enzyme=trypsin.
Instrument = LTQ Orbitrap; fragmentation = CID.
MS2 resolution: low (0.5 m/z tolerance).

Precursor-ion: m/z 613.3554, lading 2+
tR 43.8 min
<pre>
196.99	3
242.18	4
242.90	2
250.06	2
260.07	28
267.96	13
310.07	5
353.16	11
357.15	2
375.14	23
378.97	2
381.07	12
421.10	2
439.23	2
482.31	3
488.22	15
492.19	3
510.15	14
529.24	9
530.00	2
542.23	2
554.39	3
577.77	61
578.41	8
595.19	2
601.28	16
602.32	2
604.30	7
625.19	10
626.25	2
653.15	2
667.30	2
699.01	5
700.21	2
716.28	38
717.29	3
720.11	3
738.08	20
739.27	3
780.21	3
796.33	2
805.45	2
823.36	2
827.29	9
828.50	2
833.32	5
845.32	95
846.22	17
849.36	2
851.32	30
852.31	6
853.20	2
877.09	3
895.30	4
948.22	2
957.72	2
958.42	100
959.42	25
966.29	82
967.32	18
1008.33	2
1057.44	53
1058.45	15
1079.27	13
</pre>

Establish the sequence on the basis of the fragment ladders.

A precursor at m/z 613.3554 with charge 2+ means a neutral mass of 1224.696 Da.

Start at 19.018 (water plus a proton) and follow the y series from the C-terminus:
y2 260.07: +241.05 = a gap (could be K/Q + L/I, in either order)
y3 375.14: +115.07 = D
y4 488.22: +113.08 = L/I
y5 601.28: +113.06 = L/I
y6 716.28: +115.00 = D
y7 845.32: +129.04 = E
y8 958.42: +113.10 = L/I
y9 1057.44: +99.02 = V
How far from the last y ion to MH+? 168.26 = a gap (could be A + P, in either order)

b-ion ladder, read starting at the N-terminus, from a single proton (1.007):
b? 267.96: +266.95 = a gap of unknown composition
b? 381.07: +113.11 = L/I
b? 510.15: +129.08 = E
b? 625.19: +115.04 = D
b? 851.32: +226.13 = a gap (could be E + P, or L/I + L/I, in either order)
b? 966.29: +114.97 = D
Taking water and the last b ion from MH+ leaves 241.40 = a gap (could be K/Q + L/I, in either order)

Putting the steps together: [168.26]VLEDLLD[241.05]. This is not a full sequence. L is written for L/I.

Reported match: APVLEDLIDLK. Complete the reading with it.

The gap of 168.26 is AP, calculated 168.090.
The gap of 241.05 is LK, calculated 241.179.
Peptide mass: 1224.697 Da (calculated).

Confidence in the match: 99%
Annotation: 242.18 is y2-H2O, 250.06 is b3-H2O, 260.07 is y2, 267.96 is b3, 353.16 is a4, 375.14 is y3, 381.07 is b4, 488.22 is y4, 492.19 is b5-H2O, 510.15 is b5, 529.24 is y9++, 577.77 is y10++, 601.28 is y5, 602.32 is y5 13C, 604.30 is p-H2O++, 625.19 is b6, 626.25 is b6 13C, 716.28 is y6, 717.29 is y6 13C, 823.36 is a8, 827.29 is y7-H2O, 833.32 is b8-H2O, 845.32 is y7, 846.22 is y7 13C, 851.32 is b8, 852.31 is b8 13C, 958.42 is y8, 959.42 is y8 13C, 966.29 is b9, 967.32 is b9 13C, 1057.44 is y9, 1058.45 is y9 13C